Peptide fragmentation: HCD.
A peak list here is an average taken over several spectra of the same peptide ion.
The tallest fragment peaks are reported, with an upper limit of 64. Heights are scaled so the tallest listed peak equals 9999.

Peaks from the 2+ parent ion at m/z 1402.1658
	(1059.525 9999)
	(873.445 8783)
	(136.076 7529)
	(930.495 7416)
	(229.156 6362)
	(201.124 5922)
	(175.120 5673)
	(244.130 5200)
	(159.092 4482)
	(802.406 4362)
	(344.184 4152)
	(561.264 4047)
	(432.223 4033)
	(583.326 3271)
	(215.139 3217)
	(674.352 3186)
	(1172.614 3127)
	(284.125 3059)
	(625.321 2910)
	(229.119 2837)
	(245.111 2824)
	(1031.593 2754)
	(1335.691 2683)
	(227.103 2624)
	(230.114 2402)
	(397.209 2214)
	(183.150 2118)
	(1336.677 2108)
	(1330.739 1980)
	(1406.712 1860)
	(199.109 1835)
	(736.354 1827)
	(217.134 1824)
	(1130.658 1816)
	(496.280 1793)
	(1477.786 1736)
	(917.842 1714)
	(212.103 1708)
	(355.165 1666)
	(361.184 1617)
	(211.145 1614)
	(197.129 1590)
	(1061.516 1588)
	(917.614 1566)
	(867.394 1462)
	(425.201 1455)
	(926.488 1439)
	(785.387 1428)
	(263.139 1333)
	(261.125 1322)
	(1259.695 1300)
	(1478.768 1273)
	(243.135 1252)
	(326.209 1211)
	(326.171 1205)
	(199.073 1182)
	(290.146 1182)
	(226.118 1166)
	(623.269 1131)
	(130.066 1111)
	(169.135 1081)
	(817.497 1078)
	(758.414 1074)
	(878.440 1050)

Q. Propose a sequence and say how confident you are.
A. DIGSSYLM(ox)SDLQAAYLWAQLEAADR (0.99)

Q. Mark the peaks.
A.
1059.525: y9
873.445: y8
136.076: Imm-Y
201.124: a2
175.120: y1
159.092: Imm-W
802.406: y7
561.264: y5
432.223: y4
215.139: internal LE-CO
674.352: y6
1172.614: y10
229.119: b2
1406.712: y12
736.354: b7
355.165: b4-H2O
361.184: y3
785.387: y7-NH3
261.125: internal LM(ox)
243.135: internal LE
290.146: y2
623.269: b6

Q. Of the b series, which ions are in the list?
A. b2, b6 and b7.

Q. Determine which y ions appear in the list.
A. y1, y2, y3, y4, y5, y6, y7, y8, y9, y10 and y12.

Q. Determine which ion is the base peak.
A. m/z 1059.525, ion y9, the last 9 residues (WAQLEAADR), charge 1+.

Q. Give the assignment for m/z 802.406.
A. Peak m/z 802.406 -> y7: the last 7 residues (QLEAADR), charge 1+.